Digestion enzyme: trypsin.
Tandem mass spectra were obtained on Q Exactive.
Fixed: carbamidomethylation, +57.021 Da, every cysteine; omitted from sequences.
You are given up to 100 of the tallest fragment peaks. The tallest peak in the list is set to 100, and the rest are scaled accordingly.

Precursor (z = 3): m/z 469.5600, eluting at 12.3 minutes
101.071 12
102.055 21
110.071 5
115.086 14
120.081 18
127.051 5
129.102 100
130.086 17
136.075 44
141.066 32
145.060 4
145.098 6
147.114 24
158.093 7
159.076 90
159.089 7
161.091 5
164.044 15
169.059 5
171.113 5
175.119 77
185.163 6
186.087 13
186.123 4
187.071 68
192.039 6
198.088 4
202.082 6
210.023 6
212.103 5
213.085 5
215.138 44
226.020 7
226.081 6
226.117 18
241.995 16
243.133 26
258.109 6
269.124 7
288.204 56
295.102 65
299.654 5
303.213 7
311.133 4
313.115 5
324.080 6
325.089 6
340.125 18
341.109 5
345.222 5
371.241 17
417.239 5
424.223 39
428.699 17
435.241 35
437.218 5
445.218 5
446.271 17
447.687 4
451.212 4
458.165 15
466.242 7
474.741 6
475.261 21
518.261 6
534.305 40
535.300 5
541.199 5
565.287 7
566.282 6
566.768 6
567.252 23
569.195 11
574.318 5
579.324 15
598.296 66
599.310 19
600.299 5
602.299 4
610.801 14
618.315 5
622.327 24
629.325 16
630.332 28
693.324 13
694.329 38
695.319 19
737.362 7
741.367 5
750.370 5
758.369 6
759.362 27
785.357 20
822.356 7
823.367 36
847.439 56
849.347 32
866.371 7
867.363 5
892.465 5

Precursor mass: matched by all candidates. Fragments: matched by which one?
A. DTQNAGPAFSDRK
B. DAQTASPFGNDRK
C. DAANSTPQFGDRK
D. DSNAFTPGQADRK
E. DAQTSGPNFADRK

C - DAANSTPQFGDRK. b and y ions matched: 3 for A, 4 for B, 11 for C, 2 for D and 6 for E.

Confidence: very strong, 99%
Peaks accounted for: y1 = 147.11, y2 = 303.21, y4 = 475.26, y5 = 622.33, y7 = 847.44, y7 2+ = 424.22, y8 2+ = 474.74, y9 2+ = 518.26, y11 2+ = 610.80, b2 = 187.07, b3 = 258.11, y1-H2O = 129.10, y1-NH3 = 130.09, y8-NH3 2+ = 466.24, y10-H2O 2+ = 566.28, y10-NH3 2+ = 566.77, y11-NH3 2+ = 602.30, b2-H2O = 169.06, a2 = 159.08, Q immonium = 101.07, F immonium = 120.08